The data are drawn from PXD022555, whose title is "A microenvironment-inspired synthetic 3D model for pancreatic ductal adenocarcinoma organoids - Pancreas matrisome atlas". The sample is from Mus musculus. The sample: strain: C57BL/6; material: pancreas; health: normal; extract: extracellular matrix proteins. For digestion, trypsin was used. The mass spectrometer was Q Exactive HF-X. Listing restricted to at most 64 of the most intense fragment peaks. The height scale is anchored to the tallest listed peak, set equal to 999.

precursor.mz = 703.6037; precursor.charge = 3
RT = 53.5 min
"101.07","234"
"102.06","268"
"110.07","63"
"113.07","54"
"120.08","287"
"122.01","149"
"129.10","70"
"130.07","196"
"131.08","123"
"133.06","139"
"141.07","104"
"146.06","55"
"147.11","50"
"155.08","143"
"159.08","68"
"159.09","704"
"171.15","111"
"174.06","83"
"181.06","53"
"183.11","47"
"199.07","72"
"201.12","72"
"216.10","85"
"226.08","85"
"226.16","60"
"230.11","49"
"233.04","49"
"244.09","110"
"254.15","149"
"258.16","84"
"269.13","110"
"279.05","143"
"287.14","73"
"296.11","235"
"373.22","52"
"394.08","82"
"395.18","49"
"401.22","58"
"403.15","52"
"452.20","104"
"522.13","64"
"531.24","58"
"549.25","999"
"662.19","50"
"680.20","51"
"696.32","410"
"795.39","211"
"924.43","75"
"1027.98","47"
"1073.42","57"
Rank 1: GTQC[Methylthio]EDINEC[Methylthio]EVFPGVC[Methylthio]K
Conf.: firm, 99%
Molecular formula: C84H133N21O30S6
Theoretical neutral mass: 2107.7851 Da
Precursor mass error: +2.0 ppm
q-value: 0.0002
Protein: Fibrillin-1 (Fbn1, Q61554)
Order not shown by the fragments: G1-T2, C4-D6, I7-E9
Fragment ions: y5 at 549.25, y6 at 696.32, F immonium at 120.08, E immonium at 102.06, y2 at 296.11, Q immonium at 101.07, y7 at 795.39, int(PGV) at 254.15, int(C[Methylthio]E) at 279.05, int(PG) at 155.08, a2 at 131.08, int(NE) at 244.09, b3-H2O at 269.13, y4 at 452.20, b2-H2O at 141.07, int(NE-H2O) at 226.08, int(NE-CO) at 216.10, int(C[Methylthio]ED) at 394.08, y8 at 924.43, b3 at 287.14, y1-H2O at 129.10, b2 at 159.08, int(QC[Methylthio]ED) at 522.13, int(VFPG) at 401.22, y9 at 1073.42, int(PGVC[Methylthio]) at 403.15, b6 at 680.20, b6-H2O at 662.19, y1 at 147.11, int(TQ) at 230.11, y3 at 395.18